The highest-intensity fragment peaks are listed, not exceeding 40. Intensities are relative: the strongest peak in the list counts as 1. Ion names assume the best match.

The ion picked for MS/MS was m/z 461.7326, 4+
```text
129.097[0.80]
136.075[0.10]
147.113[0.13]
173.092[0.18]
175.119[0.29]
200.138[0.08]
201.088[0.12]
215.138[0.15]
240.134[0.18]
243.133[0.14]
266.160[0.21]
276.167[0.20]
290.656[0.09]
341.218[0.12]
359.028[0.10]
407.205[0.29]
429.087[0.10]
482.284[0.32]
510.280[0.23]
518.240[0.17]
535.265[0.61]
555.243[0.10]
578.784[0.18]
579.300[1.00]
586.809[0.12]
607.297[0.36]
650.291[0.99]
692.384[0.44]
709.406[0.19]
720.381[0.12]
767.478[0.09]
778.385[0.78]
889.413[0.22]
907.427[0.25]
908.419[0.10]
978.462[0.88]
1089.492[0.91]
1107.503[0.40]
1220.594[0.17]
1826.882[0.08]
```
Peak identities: y5 650.29, y9-H2O 1089.49, y8 978.46, y6 778.39, y4 535.27, y9 1107.50, b5-NH3 607.30, a4 482.28, y3 407.21, y1 175.12, y7 907.43, b4 510.28, y7-H2O 889.41, b2 266.16, y2 276.17, internal EA-CO 173.09, y10 1220.59, y4-NH3 518.24, internal LE-CO 215.14, internal LE 243.13, b6-NH3 720.38, internal EA 201.09
Likeliest peptide: HKPFNLEAEKDQMTR, probability 99%
Theoretical neutral mass: 1842.9047 Da
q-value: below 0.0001
Protein match: VHS domain-containing protein (SMACR_03838, A0A8S9A647)
Protein's organism: Sordaria macrospora
Observed mass: 1842.901 Da
Order not shown by the fragments: H1-K2, P3-F4

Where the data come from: Sample origin: Sordaria macrospora. Experimental condition: strain: R19027 (wild type); genotype: wild type; genome: PRJNA391581; material: mycelium; time: 7 days; medium: BMM liquid medium; method: trypsin digestion, pH 8. Peptides were generated by digestion with trypsin.